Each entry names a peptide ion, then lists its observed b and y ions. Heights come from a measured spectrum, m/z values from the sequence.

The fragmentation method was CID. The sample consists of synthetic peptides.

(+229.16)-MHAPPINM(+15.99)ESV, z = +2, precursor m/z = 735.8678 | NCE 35
361.211 5 (b(1))
438.752 2 (b(6)²⁺)
481.196 3 (y(4))
495.773 10 (b(7)²⁺)
498.270 19 (b(2))
555.766 3 (y(10)²⁺)
569.307 100 (b(3))
595.239 10 (y(5))
633.812 56 (b(9)²⁺)
666.359 6 (b(4))
677.328 52 (b(10)²⁺)
708.323 5 (y(6))
805.376 3 (y(7))
876.496 27 (b(6))
902.429 62 (y(8))
973.466 8 (y(9))
990.539 10 (b(7))
1137.575 2 (b(8))

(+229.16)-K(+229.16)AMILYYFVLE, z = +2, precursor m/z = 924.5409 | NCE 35
587.428 1 (b(1))
658.465 2 (b(2))
744.938 100 (b(8)²⁺)
794.472 1 (b(9)²⁺)
833.408 4 (y(6))
851.014 2 (b(10)²⁺)
902.590 5 (b(4))
1015.674 5 (b(5))
1190.617 5 (y(9))
1261.654 5 (y(10))

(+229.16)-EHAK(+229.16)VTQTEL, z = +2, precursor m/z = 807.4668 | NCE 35
359.213 10 (b(1))
496.272 9 (b(2))
512.321 17 (b(5)²⁺)
562.845 5 (b(6)²⁺)
567.309 6 (b(3))
591.298 2 (y(5))
626.874 48 (b(7)²⁺)
628.364 4 (y(9)²⁺)
677.398 25 (b(8)²⁺)
741.919 100 (b(9)²⁺)
924.567 6 (b(4))
1023.635 7 (b(5))
1047.625 9 (y(7))
1118.662 10 (y(8))
1124.683 4 (b(6))
1252.741 1 (b(7))
1255.721 11 (y(9))

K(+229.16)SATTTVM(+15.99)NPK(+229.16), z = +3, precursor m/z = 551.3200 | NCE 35
237.168 6 (y(2)²⁺)
294.189 5 (y(3)²⁺)
359.718 1 (b(5)²⁺)
367.707 16 (y(4)²⁺)
376.276 7 (y(1))
410.242 5 (b(6)²⁺)
417.241 9 (y(5)²⁺)
445.297 6 (b(2))
459.777 16 (b(7)²⁺)
467.765 7 (y(6)²⁺)
473.328 100 (y(2))
516.334 7 (b(3))
518.289 15 (y(7)²⁺)
533.294 83 (b(8)²⁺)
568.813 6 (y(8)²⁺)
587.371 21 (y(3))
590.316 51 (b(9)²⁺)
604.331 1 (y(9)²⁺)
617.382 4 (b(4))
638.842 4 (b(10)²⁺)
718.430 4 (b(5))
734.407 32 (y(4))
819.477 2 (b(6))
833.475 2 (y(5))
918.546 9 (b(7))
1065.581 2 (b(8))

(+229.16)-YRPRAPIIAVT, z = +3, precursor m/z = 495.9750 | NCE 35
219.134 2 (y(2))
275.171 1 (b(2)²⁺)
437.266 1 (b(5)²⁺)
542.335 3 (b(7)²⁺)
598.877 8 (b(8)²⁺)
634.395 100 (b(9)²⁺)
683.930 25 (b(10)²⁺)
684.429 29 (y(7))

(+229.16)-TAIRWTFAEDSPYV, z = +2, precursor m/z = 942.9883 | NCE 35
378.202 4 (y(3))
402.255 2 (b(2))
465.234 2 (y(4))
515.339 6 (b(3))
553.321 1 (b(7)²⁺)
588.840 3 (b(8)²⁺)
653.361 11 (b(9)²⁺)
671.440 4 (b(4))
685.822 3 (y(11)²⁺)
710.875 100 (b(10)²⁺)
742.364 3 (y(12)²⁺)
754.391 21 (b(11)²⁺)
777.883 3 (y(13)²⁺)
780.341 3 (y(7))
802.917 8 (b(12)²⁺)
857.519 2 (b(5))
884.449 25 (b(13)²⁺)
927.409 1 (y(8))
958.567 2 (b(6))
1105.636 3 (b(7))
1176.673 3 (b(8))
1305.715 3 (b(9))
1370.638 1 (y(11))
1420.742 8 (b(10))
1507.774 8 (b(11))

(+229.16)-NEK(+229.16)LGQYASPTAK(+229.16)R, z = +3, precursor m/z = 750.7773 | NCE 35
344.213 10 (b(1))
401.261 7 (y(5)²⁺)
415.760 10 (b(3)²⁺)
444.777 8 (y(6)²⁺)
472.302 15 (b(4)²⁺)
473.256 15 (b(2))
480.295 5 (y(7)²⁺)
500.813 12 (b(5)²⁺)
532.377 3 (y(2))
561.827 10 (y(8)²⁺)
564.843 68 (b(6)²⁺)
603.414 5 (y(3))
625.856 7 (y(9)²⁺)
646.374 68 (b(7)²⁺)
654.367 13 (y(10)²⁺)
681.893 73 (b(8)²⁺)
704.462 3 (y(4))
710.909 25 (y(11)²⁺)
725.409 50 (b(9)²⁺)
801.514 40 (y(5))
824.459 5 (b(11)²⁺)
830.514 12 (b(3))
859.978 5 (b(12)²⁺)
888.546 30 (y(6))
889.538 42 (y(12)²⁺)
943.598 10 (b(4))
954.059 12 (y(13)²⁺)
959.584 30 (y(7))
1000.619 7 (b(5))
1038.606 100 (b(13)²⁺)
1122.647 15 (y(8))
1128.678 7 (b(6))
1250.705 3 (y(9))
1291.741 5 (b(7))
1307.727 12 (y(10))
1362.778 5 (b(8))
1420.811 3 (y(11))
1449.810 5 (b(9))

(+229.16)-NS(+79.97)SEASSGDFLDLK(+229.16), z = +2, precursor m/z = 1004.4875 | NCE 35
376.276 22 (y(1))
489.360 56 (y(2))
604.387 11 (y(3))
705.869 6 (y(11)²⁺)
727.286 11 (b(4))
798.323 22 (b(5))
864.539 44 (y(5))
972.387 100 (b(7))
979.566 11 (y(6))
1036.588 11 (y(7))
1123.620 11 (y(8))
1144.436 17 (b(9))
1210.652 17 (y(9))
1281.689 17 (y(10))
1404.588 6 (b(11))
1497.763 17 (y(12))
1519.615 22 (b(12))

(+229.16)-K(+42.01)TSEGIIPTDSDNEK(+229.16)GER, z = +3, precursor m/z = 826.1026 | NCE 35
359.203 12 (b(4)²⁺)
361.183 2 (y(3))
400.276 11 (b(1))
424.245 2 (y(5)²⁺)
481.267 66 (y(6)²⁺)
501.323 5 (b(2))
538.780 2 (y(7)²⁺)
582.296 100 (y(8)²⁺)
588.355 3 (b(3))
639.810 3 (y(9)²⁺)
657.361 1 (b(10)²⁺)
690.334 3 (y(10)²⁺)
700.877 2 (b(11)²⁺)
717.398 19 (b(4))
718.441 7 (y(4))
738.860 77 (y(11)²⁺)
758.391 1 (b(12)²⁺)
774.419 33 (b(5))
795.402 18 (y(12)²⁺)
847.484 1 (y(5))
851.944 1 (y(13)²⁺)
879.933 1 (b(14)²⁺)
880.455 22 (y(14)²⁺)
887.504 54 (b(6))
944.976 5 (y(15)²⁺)
961.526 10 (y(6))
988.492 10 (y(16)²⁺)
1000.588 55 (b(7))
1039.016 28 (y(17)²⁺)
1058.562 4 (b(15)²⁺)
1076.553 2 (y(7))
1087.073 2 (b(16)²⁺)
1151.594 28 (b(17)²⁺)
1163.585 11 (y(8))
1278.612 3 (y(9))
1313.715 24 (b(10))
1379.660 3 (y(10))
1476.713 30 (y(11))
1515.774 12 (b(12))
1589.797 2 (y(12))
1758.859 2 (b(14))
1759.902 2 (y(14))

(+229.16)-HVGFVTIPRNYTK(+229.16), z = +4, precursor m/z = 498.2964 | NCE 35
233.652 1 (b(2)²⁺)
262.163 7 (b(3)²⁺)
304.182 1 (y(5)³⁺)
335.697 28 (b(4)²⁺)
367.229 11 (b(1))
374.227 2 (y(7)³⁺)
376.276 5 (y(1))
385.232 29 (b(5)²⁺)
407.910 1 (y(8)³⁺)
435.755 11 (b(6)²⁺)
440.933 6 (y(9)³⁺)
455.769 2 (y(5)²⁺)
466.298 5 (b(2))
477.323 3 (y(2))
489.956 2 (y(10)³⁺)
504.295 100 (y(6)²⁺)
523.319 11 (b(3))
538.970 2 (b(12)³⁺)
541.986 3 (y(12)³⁺)
560.837 15 (y(7)²⁺)
611.361 80 (y(8)²⁺)
660.896 28 (y(9)²⁺)
670.387 15 (b(4))
734.430 11 (y(10)²⁺)
762.940 6 (y(11)²⁺)
769.456 3 (b(5))

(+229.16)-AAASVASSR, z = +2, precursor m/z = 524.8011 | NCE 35
175.119 61 (y(1))
260.148 1 (y(5)²⁺)
262.151 11 (y(2))
301.207 47 (b(1))
303.664 8 (y(6)²⁺)
339.182 4 (y(7)²⁺)
349.183 12 (y(3))
372.244 38 (b(2))
374.701 8 (y(8)²⁺)
420.220 12 (y(4))
443.282 33 (b(3))
519.289 16 (y(5))
530.314 24 (b(4))
606.321 26 (y(6))
629.382 62 (b(5))
677.358 39 (y(7))
700.419 100 (b(6))
748.395 84 (y(8))
787.451 50 (b(7))
874.483 68 (b(8))

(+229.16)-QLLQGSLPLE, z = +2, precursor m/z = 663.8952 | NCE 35
261.145 2 (y(2))
358.197 61 (y(3))
471.281 8 (y(4))
584.397 4 (b(3))
615.335 4 (y(6))
712.456 4 (b(4))
743.393 4 (y(7))
856.477 9 (y(8))
969.562 100 (y(9))